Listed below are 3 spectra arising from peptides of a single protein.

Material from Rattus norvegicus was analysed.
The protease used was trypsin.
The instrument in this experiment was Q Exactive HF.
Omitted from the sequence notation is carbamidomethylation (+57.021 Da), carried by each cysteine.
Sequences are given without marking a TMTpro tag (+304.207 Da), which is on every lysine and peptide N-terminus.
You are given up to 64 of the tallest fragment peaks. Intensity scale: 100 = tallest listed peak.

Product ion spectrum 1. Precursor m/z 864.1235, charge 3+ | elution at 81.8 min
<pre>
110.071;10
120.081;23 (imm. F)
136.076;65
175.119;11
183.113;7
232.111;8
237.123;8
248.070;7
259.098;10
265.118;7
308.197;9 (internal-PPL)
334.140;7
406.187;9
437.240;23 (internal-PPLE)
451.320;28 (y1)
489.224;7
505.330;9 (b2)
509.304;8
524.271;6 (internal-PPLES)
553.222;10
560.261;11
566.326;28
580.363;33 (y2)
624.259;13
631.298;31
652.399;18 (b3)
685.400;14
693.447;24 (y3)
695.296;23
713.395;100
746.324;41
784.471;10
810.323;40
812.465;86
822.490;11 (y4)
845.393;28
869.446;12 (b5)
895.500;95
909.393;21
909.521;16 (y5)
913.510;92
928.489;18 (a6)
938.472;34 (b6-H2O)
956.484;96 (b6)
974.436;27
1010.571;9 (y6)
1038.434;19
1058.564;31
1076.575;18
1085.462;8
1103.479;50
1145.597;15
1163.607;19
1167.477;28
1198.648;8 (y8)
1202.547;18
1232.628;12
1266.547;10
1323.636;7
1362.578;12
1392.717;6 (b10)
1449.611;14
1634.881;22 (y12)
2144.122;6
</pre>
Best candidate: SLFCGSPPLESTTSELEK [0.99]

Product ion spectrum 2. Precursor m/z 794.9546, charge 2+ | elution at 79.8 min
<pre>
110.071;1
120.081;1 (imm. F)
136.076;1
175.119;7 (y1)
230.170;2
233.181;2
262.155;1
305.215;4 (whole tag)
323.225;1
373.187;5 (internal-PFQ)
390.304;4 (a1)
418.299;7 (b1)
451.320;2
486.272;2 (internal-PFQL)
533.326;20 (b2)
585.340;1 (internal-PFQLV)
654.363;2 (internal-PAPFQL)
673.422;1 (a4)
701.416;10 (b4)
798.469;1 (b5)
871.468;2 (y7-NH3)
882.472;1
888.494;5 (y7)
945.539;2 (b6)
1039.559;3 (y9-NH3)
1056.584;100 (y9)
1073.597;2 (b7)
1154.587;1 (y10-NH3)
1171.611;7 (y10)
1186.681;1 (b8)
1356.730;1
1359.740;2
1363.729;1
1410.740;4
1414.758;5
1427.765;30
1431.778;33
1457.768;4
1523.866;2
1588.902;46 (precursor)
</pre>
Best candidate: IDPAPFQLVER [0.99]

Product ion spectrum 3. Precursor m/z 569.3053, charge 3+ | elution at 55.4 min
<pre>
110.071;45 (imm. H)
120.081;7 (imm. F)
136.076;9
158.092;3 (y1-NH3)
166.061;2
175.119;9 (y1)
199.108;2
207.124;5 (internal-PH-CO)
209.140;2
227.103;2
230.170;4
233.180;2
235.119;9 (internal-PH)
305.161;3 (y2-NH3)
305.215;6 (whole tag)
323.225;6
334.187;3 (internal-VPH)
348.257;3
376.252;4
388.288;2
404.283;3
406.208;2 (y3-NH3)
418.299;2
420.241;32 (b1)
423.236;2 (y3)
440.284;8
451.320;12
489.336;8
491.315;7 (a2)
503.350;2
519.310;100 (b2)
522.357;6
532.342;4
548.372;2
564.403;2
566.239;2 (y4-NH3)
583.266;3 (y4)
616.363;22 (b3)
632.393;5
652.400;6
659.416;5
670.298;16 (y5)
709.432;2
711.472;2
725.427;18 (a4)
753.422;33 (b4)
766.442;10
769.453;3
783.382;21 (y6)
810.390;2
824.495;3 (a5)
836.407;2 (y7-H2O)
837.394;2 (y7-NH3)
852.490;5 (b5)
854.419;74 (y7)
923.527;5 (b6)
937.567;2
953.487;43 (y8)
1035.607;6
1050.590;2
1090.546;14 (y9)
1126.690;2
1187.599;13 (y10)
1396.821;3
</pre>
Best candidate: DVPHVALSCTFR [0.99]

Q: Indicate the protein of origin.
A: Chloride channel protein 2 (Clcn2, P35525).

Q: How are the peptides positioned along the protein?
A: DVPHVALSCTFR (593-604), SLFCGSPPLESTTSELEK (732-749), IDPAPFQLVER (799-809).

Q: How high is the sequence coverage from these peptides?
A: That is 41 of 907 residues, so 5%.